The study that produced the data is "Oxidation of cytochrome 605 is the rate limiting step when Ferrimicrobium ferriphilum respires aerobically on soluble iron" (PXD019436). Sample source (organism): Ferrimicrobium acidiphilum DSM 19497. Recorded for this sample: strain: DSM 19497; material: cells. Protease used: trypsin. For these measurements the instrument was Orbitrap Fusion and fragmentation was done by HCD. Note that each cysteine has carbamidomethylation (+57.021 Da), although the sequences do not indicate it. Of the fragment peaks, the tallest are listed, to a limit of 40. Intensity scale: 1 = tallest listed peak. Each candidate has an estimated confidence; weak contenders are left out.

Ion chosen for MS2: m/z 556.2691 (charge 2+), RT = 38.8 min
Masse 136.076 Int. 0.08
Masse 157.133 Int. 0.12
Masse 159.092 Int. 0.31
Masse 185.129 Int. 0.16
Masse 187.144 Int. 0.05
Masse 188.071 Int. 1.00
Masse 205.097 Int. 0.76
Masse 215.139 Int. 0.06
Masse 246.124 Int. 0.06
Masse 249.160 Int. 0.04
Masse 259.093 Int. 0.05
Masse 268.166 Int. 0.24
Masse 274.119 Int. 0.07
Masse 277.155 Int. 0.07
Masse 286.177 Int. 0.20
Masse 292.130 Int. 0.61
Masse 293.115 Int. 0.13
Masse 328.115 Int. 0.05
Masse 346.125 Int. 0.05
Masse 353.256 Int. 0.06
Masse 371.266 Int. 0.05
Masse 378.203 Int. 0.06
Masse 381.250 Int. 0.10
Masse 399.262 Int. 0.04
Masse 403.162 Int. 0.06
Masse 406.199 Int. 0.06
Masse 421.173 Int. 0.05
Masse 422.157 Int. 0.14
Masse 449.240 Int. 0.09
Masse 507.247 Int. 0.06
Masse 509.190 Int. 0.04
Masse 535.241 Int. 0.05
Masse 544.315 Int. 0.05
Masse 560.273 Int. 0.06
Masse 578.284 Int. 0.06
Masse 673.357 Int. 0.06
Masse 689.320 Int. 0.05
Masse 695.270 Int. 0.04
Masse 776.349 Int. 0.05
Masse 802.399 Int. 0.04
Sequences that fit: {"IATLYEESW": "99%"}
Mods: none | Formula: C52H74N10O17 | Theoretical neutral mass: 1110.5233 Da | Share of listed intensity explained: 75% | Order taken from the database: I1-A2, Y5-E6
Assignments: 136.076 imm. Y; 157.133 a2; 159.092 imm. W; 185.129 b2; 187.144 internal-TL-CO; 205.097 y1; 215.139 internal-TL; 249.160 internal-LY-CO; 259.093 internal-EE; 268.166 b3-H2O; 274.119 y2-H2O; 277.155 internal-LY; 286.177 b3; 292.130 y2; 293.115 internal-YE; 328.115 internal-EES-H2O; 346.125 internal-EES; 371.266 a4; 378.203 internal-TLY; 381.250 b4-H2O; 399.262 b4; 403.162 y3-H2O; 406.199 internal-LYE; 421.173 y3; 422.157 internal-YEE; 449.240 internal-ATLY; 507.247 internal-TLYE; 509.190 internal-YEES; 535.241 internal-LYEE; 544.315 b5-H2O; 673.357 b6-H2O; 695.270 y5-H2O; 802.399 b7-H2O